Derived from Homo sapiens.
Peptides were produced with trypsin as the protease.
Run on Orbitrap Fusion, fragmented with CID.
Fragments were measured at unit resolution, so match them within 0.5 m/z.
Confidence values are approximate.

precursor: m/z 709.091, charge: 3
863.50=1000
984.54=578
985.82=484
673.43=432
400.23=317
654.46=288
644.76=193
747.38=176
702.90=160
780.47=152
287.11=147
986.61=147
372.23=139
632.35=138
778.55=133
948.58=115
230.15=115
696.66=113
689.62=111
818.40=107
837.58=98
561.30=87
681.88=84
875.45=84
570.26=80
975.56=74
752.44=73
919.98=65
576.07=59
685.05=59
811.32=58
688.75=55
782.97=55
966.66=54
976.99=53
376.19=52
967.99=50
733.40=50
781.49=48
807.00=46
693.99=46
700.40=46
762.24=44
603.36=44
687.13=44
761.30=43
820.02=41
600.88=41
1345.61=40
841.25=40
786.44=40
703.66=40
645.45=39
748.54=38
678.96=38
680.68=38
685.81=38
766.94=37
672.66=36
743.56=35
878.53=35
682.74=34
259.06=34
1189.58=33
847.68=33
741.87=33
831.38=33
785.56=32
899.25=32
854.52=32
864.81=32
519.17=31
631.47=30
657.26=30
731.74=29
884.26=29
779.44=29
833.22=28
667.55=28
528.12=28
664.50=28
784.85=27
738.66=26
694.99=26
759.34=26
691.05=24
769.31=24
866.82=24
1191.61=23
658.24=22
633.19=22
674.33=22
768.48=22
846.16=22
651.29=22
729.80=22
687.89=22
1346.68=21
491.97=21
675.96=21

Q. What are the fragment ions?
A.
* 376.19 = y1 +K(tmt)
* 561.30 = y3 +GQ
* 632.35 = y4 +A
* 761.30 = y5 +E
* 818.40 = y6 +G
* 644.76 = y8^2 +P(ox)K(tmt)
* 673.43 = y9^2 +G
* 778.55 = y11^2 +PI
* 807.00 = y12^2 +G
* 863.50 = y13^2 +P(ox)
* 919.98 = y14^2 +L
* 287.11 = b1 +(tmt)-G
* 400.23 = b2 +L
* 570.26 = b4 +P(ox)G
* 780.47 = b6 +PI
* 837.58 = b7 +G
* 654.46 = b9^2 +P(ox)K(tmt)
* 747.38 = b11^2 +GE
* 782.97 = b12^2 +A
* 875.45 = b14^2 +GQ
* 372.23 = a2
* 633.19 = y4 13C
* 781.49 = b6 13C

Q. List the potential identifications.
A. (tmt)-GLP(ox)GPIGP(ox)K(tmt)GEAGQK(tmt) [90%]